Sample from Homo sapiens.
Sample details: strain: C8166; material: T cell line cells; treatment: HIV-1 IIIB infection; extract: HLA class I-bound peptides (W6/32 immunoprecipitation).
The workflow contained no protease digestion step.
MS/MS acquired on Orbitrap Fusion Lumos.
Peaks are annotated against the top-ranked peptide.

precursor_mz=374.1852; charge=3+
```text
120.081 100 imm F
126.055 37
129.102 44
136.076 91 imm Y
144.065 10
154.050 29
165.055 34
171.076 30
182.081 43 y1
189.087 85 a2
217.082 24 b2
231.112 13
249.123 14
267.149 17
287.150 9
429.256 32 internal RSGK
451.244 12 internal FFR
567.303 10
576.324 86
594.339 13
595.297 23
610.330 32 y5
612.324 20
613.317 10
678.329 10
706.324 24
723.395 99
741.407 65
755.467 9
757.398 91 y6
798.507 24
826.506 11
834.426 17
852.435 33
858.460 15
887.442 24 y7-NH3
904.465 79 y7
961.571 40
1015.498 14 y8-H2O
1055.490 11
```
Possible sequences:
1. SEFFRSGKY [0.98]
Chemical formula: C52H73N13O15 | Precursor mass error: -1.0 ppm | Bonds covered: 4 of 8 | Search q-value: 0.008 | From protein: Alpha-enolase (ENO1, P06733) | Position in protein: 249-257 | Observed mass: 1119.534 Da